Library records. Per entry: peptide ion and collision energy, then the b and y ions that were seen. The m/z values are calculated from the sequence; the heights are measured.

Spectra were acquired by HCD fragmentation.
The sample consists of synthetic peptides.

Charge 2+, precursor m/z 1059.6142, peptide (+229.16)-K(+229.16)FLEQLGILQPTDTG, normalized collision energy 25
292.114 1 y3
393.162 1 y4
490.214 79 y5
587.428 2 b1
618.273 13 y6
637.897 8 b7²⁺
694.439 22 b8²⁺
731.357 4 y7
734.497 1 b2
750.981 31 b9²⁺
815.011 100 b10²⁺
847.581 2 b3
901.463 2 y9
914.061 6 b12²⁺
971.574 20 b13²⁺
976.623 3 b4
1022.098 8 b14²⁺
1104.682 3 b5
1217.766 6 b6
1274.787 3 b7
1387.871 10 b8
1500.955 11 b9
1629.014 18 b10

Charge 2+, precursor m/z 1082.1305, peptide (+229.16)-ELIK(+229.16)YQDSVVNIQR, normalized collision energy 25
175.119 14 y1
303.178 5 y2
359.213 7 b1
416.262 4 y3
472.297 5 b2
530.305 9 y4
585.381 10 b3
629.373 3 y5
789.944 7 y11²⁺
815.473 100 y7
817.482 3 b10²⁺
846.486 6 y12²⁺
874.503 3 b11²⁺
903.028 28 y13²⁺
930.500 7 y8
931.045 4 b12²⁺
942.639 13 b4
995.075 7 b13²⁺
1058.559 6 y9
1105.702 6 b5
1221.622 16 y10
1233.761 6 b6
1348.788 72 b7
1534.888 4 b9
1578.880 7 y11
1633.957 4 b10

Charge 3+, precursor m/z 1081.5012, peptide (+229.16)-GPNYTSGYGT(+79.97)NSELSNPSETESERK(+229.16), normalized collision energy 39
266.692 19 y2²⁺
287.192 60 b1
331.213 11 y3²⁺
374.729 29 y4²⁺
376.276 100 y1
384.244 9 b2
489.775 36 y6²⁺
498.287 56 b3
532.377 24 y2
646.338 85 y9²⁺
661.351 81 b4
703.360 19 y10²⁺
746.876 16 y11²⁺
748.451 25 y4
762.398 60 b5
803.418 21 y12²⁺
849.430 51 b6
877.494 18 y5
906.452 67 b7
911.455 14 y14²⁺
978.542 29 y6
1069.515 65 b8
1107.584 18 y7
1126.537 27 b9
1194.616 26 y8
1291.669 79 y9
1405.712 22 y10
1492.744 28 y11

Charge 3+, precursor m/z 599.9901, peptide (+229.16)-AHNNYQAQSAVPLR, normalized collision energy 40
175.119 72 y1
219.637 15 b2²⁺
276.658 49 b3²⁺
301.207 22 b1
333.680 100 b4²⁺
385.256 31 y3
415.211 36 b5²⁺
438.266 46 b2
479.241 12 b6²⁺
484.324 15 y4
514.759 7 b7²⁺
552.309 17 b3
555.361 16 y5
642.393 35 y6
666.352 25 b4
770.452 20 y7
812.426 5 b13²⁺
829.415 11 b5
841.489 30 y8
969.548 15 y9

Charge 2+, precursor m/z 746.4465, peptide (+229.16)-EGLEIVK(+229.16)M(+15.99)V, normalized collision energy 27
265.122 5 y2
359.213 68 b1
416.234 10 b2
529.318 36 b3
614.389 100 b7²⁺
622.380 29 y3
658.361 53 b4
687.907 80 b8²⁺
721.448 34 y4
771.445 35 b5
834.532 30 y5
870.513 31 b6
963.575 14 y6
1076.659 5 y7
1133.680 26 y8

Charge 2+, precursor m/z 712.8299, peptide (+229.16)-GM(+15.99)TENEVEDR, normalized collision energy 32
175.119 100 y1
287.192 8 b1
290.146 58 y2
419.188 5 y3
434.227 5 b2
518.257 23 y4
535.275 3 b3
647.299 4 y5
664.317 11 b4
761.342 19 y6
778.360 5 b5
890.385 29 y7
907.403 19 b6
991.433 12 y8
1006.471 10 b7
1135.514 20 b8
1250.541 27 b9

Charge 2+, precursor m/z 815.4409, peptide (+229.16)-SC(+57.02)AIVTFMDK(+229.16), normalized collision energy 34
317.202 17 b1
376.276 100 y1
477.233 15 b2
491.303 15 y2
548.270 37 b3
622.343 11 y3
661.354 43 b4
760.422 40 b5
769.412 20 y4
861.470 14 b6
870.459 38 y5
969.528 38 y6
1008.539 9 b7
1082.612 14 y7
1139.579 11 b8
1254.606 36 b9

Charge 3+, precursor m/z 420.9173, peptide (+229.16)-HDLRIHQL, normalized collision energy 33
132.102 7 y1
184.118 2 b1²⁺
241.632 2 b2²⁺
260.160 3 y2
333.706 10 y5²⁺
367.229 8 b1
376.224 18 b4²⁺
390.248 20 y6²⁺
397.219 1 y3
432.766 5 b5²⁺
482.256 100 b2
501.296 62 b6²⁺
510.303 4 y4
565.325 7 b7²⁺
595.340 1 b3
666.405 4 y5
864.525 1 b5

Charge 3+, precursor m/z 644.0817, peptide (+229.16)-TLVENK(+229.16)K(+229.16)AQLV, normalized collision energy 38
118.086 4 y1
231.170 32 y2
331.218 100 b1
444.302 84 b2
543.370 64 b3
572.361 24 b6²⁺
629.916 68 y7²⁺
672.413 100 b4
694.437 60 y8²⁺
743.971 48 y9²⁺
750.990 28 b7²⁺
786.456 28 b5
787.524 36 y5
800.514 76 y10²⁺
850.537 20 b9²⁺

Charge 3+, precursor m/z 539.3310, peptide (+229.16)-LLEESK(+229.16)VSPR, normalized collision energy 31
175.119 33 y1
272.172 20 y2
343.254 36 b1
359.204 10 y3
408.269 7 y5²⁺
451.785 100 y6²⁺
456.338 18 b2
516.306 81 y7²⁺
579.860 63 b6²⁺
580.827 19 y8²⁺
585.381 36 b3
629.395 53 b7²⁺
637.369 57 y9²⁺
672.911 86 b8²⁺
714.424 31 b4
721.437 24 b9²⁺

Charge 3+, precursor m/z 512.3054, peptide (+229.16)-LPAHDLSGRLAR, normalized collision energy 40
175.119 68 y1
246.156 7 y2
258.174 2 y4²⁺
286.685 4 y5²⁺
324.705 21 b4²⁺
330.201 7 y6²⁺
343.254 69 b1
359.240 11 y3
382.219 64 b5²⁺
386.743 94 y7²⁺
438.761 6 b6²⁺
440.307 15 b2
444.257 7 y8²⁺
482.277 3 b7²⁺
511.344 100 b3
512.786 22 y9²⁺
548.305 12 y10²⁺
572.363 4 y5
588.838 16 b9²⁺
596.831 80 y11²⁺
648.403 4 b4
659.395 8 y6
680.899 6 b11²⁺
763.430 20 b5
772.479 13 y7
887.506 9 y8
1024.565 2 y9
1095.602 3 y10
1176.669 2 b9
1192.655 2 y11

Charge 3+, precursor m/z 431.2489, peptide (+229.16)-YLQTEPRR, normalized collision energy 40
166.114 1 y2²⁺
175.119 100 y1
214.640 45 y3²⁺
331.220 2 y2
393.234 73 b1
393.714 2 y6²⁺
428.273 11 y3
450.257 7 y7²⁺
506.318 36 b2
634.376 19 b3
658.363 4 y5
735.424 4 b4
786.422 2 y6
864.466 3 b5

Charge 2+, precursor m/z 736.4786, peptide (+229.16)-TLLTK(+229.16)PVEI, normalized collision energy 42
132.102 1 y1
261.145 4 y2
331.218 95 b1
360.213 2 y3
444.302 100 b2
457.266 14 y4
508.349 60 b5²⁺
556.876 7 b6²⁺
557.386 79 b3
606.410 19 b7²⁺
658.434 47 b4
670.931 14 b8²⁺
814.524 22 y5
915.571 14 y6
1015.692 2 b5
1028.655 8 y7
1141.739 4 y8

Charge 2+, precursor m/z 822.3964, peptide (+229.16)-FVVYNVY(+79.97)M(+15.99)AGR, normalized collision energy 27
175.119 28 y1
232.140 18 y2
303.178 10 y3
377.239 85 b1
450.213 5 y4
476.307 100 b2
575.375 87 b3
693.243 10 y5
738.439 40 b4
792.311 6 y6
852.482 24 b5
906.354 26 y7
951.550 23 b6
1069.417 42 y8
1168.486 44 y9
1194.580 6 b7
1267.554 28 y10
1341.615 6 b8
1412.652 5 b9
1469.674 9 b10